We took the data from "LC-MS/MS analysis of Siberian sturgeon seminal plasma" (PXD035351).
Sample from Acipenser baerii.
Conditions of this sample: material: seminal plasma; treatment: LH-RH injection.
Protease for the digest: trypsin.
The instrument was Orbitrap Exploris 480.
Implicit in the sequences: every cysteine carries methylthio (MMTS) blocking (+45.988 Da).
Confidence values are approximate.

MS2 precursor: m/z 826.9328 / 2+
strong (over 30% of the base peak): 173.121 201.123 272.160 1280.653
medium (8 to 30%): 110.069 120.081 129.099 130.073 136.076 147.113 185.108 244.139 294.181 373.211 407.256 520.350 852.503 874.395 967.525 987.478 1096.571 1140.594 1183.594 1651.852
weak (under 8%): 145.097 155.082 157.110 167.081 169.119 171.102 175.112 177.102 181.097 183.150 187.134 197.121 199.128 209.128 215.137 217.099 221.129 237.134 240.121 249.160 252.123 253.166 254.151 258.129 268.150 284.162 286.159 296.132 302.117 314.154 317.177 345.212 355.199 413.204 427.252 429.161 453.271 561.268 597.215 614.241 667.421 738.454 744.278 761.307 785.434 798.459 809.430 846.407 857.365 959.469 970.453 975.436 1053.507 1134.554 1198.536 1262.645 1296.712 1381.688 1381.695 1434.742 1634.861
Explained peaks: y1 +K 147.113 | y2 +F 294.181 | y4 +LL 520.350 | y5 +F 667.421 | y6 +A 738.454 | y7 +N 852.503 | y8 +D 967.525 | y9 +E 1096.571 | y10 +S 1183.594 | y11 +P 1280.653 | y12 +T 1381.695 | b2 +SL 201.123 | b3 +A 272.160 | b4 +T 373.211 | y11-H2O 1262.645 | y13-H2O 1434.742 | b3-H2O 254.151 | b4-H2O 355.199 | a4 345.212 | internal-PSED 429.161 | internal-PSEDNA 614.241 | imm(F) 120.081
Possible peptides:
* SLATPSEDNAFLLFK	99%
Chemical formula: C76H117N17O24; Theoretical neutral mass: 1651.8457 Da; Bond coverage: 12 of 14; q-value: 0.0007; Specificity: one end was not made by the enzyme; Order not shown by the fragments: S1-L2